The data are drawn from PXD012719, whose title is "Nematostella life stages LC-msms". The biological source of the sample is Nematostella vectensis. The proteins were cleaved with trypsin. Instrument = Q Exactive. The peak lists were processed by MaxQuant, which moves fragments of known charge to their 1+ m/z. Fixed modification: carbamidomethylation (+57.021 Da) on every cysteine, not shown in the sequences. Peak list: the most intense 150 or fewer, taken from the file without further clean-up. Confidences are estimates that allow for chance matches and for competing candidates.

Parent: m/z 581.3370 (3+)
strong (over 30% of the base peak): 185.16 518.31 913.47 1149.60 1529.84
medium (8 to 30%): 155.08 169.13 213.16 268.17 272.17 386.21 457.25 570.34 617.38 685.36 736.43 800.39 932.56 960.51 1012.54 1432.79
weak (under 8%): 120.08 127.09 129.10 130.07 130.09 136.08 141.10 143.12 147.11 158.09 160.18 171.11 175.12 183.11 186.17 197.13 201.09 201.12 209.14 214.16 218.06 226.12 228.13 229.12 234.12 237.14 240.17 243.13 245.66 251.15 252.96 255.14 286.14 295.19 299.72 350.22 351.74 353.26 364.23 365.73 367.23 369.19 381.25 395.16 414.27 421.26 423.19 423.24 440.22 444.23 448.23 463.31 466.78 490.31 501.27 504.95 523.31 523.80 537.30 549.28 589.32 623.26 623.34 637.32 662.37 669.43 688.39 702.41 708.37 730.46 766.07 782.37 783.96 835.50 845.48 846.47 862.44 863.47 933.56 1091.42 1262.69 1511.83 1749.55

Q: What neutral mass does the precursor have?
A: 1740.989 Da [(m/z − 1.00728) × 3].

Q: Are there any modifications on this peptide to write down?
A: No modification to report.

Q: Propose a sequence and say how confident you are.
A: VIPGLLHVLDDLANPR 99%

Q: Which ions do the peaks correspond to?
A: 1529.84 [y14] | 185.16 [a2] | 518.31 [internal PGLLH] | 913.47 [y8] | 1149.60 [y10] | 617.38 [internal PGLLHV] | 1012.54 [y9] | 800.39 [y7] | 570.34 [y5] | 268.17 [internal IPG] | 457.25 [y4] | 685.36 [y6] | 1432.79 [y13] | 213.16 [b2] | 386.21 [y3] | 155.08 [internal PG] | 272.17 [y2] | 201.12 [internal LD-CO] | 381.25 [internal IPGL] | 175.12 [y1] | 186.17 [a2 isotope] | 1262.69 [y11] | 255.14 [y2-NH3] | 350.22 [internal LHV] | 251.15 [internal LH] | 237.14 [internal HV] | 1511.83 [y14-H2O] | 209.14 [internal HV-CO] | 365.73 [b7++] | 730.46 [b7] | 229.12 [internal LD] | 421.26 [internal GLLH] | 127.09 [internal PG-CO] | 171.11 [internal GL] | 782.37 [y7-H2O] | 448.23 [y8-H2O++] | 214.16 [b2 isotope] | 364.23 [internal LLH] | 143.12 [internal GL-CO] | 369.19 [y3-NH3] | 688.39 [y12++] | 158.09 [y1-NH3] | 367.23 [b4] | 440.22 [y4-NH3]

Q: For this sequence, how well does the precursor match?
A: By calculation the m/z is 581.3368, which means an error of +0.3 ppm.

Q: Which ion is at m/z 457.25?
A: The peak at m/z 457.25 belongs to y4, i.e. the last 4 residues (ANPR), charge 1+.